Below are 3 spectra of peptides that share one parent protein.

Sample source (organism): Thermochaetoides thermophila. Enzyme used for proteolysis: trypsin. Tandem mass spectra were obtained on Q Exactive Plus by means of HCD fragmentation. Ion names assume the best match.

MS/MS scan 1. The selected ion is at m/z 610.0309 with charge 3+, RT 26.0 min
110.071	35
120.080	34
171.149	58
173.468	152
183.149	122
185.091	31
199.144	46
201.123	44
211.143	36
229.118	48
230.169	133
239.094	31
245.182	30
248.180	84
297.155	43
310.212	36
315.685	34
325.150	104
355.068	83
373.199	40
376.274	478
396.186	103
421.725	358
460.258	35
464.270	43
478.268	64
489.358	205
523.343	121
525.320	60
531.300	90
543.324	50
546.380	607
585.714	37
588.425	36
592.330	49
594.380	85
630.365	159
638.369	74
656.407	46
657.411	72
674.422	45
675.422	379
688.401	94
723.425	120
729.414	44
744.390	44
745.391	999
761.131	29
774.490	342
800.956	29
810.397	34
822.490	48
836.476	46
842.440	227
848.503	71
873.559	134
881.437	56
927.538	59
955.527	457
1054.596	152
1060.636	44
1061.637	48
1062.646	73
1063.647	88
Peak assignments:
- 171.149: internal VV-CO
- 183.149: internal PI-CO
- 199.144: internal VV
- 201.123: internal VE-CO
- 211.143: internal PI
- 229.118: internal VE
- 230.169: cleaved tag
- 245.182: y2(2+)
- 310.212: internal PIV
- 376.274: y1
- 460.258: b2
- 489.358: y2
- 531.300: b3
- 546.380: y3
- 630.365: b4
- 657.411: y4-H2O
- 675.422: y4
- 745.391: b5
- 774.490: y5
- 842.440: b6
- 873.559: y6
- 927.538: a7
- 955.527: b7
- 1054.596: b8
Putative peptide: [TMT6plex]-TEAVDPIVVEGIK[TMT6plex]
Confidence: 99%

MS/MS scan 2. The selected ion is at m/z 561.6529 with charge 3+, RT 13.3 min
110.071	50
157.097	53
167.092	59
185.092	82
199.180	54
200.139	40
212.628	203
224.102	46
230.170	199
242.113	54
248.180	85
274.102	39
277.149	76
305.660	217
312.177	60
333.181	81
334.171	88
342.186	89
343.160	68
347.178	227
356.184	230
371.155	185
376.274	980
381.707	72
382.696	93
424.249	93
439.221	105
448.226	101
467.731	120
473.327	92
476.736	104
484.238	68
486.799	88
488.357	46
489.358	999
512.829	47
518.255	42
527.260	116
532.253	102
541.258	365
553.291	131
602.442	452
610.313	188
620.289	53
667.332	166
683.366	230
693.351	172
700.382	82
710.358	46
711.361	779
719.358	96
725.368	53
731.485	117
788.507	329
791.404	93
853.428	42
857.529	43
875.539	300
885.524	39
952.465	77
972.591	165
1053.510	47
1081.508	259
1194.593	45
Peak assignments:
- 110.071: Imm-H
- 157.097: internal PS-CO
- 185.092: internal PS
- 212.628: b1(2+)
- 224.102: internal PSG-H2O
- 230.170: cleaved tag
- 242.113: internal PSG
- 274.102: internal SGE
- 277.149: b2(2+)
- 305.660: b3(2+)
- 343.160: internal GTPS
- 347.178: b4-H2O(2+)
- 356.184: b4(2+)
- 371.155: internal PSGE
- 376.274: y1
- 424.249: b1
- 439.221: b6-H2O(2+)
- 448.226: b6(2+)
- 467.731: b7-H2O(2+)
- 476.736: b7(2+)
- 484.238: internal PSGEL
- 486.799: y7(2+)
- 489.358: y2
- 532.253: b8-H2O(2+)
- 541.258: b8(2+)
- 553.291: b2
- 602.442: y3
- 610.313: b3
- 683.366: a4
- 693.351: b4-H2O
- 711.361: b4
- 731.485: y4
- 788.507: y5
- 857.529: y6-H2O
- 875.539: y6
- 952.465: b7
- 972.591: y7
- 1053.510: a8
- 1081.508: b8
- 1194.593: b9
Putative peptide: [TMT6plex]-H[Carbamidomethyl]EGTPSGELIK[TMT6plex]
Confidence: 90%

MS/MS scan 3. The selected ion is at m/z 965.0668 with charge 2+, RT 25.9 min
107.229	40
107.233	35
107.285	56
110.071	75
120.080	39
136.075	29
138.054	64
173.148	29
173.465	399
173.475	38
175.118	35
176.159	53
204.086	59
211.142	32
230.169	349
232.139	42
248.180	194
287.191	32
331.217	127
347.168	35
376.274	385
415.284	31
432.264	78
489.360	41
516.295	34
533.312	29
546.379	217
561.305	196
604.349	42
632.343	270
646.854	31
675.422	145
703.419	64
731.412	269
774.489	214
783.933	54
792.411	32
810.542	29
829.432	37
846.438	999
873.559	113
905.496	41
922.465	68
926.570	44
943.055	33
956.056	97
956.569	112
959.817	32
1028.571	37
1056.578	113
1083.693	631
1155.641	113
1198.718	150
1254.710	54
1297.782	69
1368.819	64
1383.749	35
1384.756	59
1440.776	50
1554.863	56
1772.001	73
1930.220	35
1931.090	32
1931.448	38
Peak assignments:
- 211.142: internal PI
- 230.169: cleaved tag
- 331.217: b1
- 376.274: y1
- 432.264: b2
- 489.360: y2
- 533.312: a3
- 546.379: y3
- 561.305: b3
- 604.349: a4
- 632.343: b4
- 675.422: y4
- 703.419: a5
- 731.412: b5
- 774.489: y5
- 846.438: b6
- 873.559: y6
- 956.056: parent-H2O(2+)
- 1056.578: b8
- 1083.693: y8
- 1155.641: b9
- 1198.718: y9
- 1254.710: b10
- 1297.782: y10
- 1368.819: y11
- 1383.749: b11
- 1384.756: b11 M+1
- 1440.776: b12
Putative peptide: [TMT6plex]-TTEAVDPIVVEGIK[TMT6plex]
Confidence: 99%

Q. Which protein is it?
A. Putative cytoplasm protein (CTHT_0039900, G0S8P8, Chaetomium thermophilum).

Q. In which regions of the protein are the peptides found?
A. HEGTPSGELIK (16-26), TTEAVDPIVVEGIK (112-125), TEAVDPIVVEGIK (113-125).

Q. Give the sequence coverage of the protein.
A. 25 out of 252 residues (10%).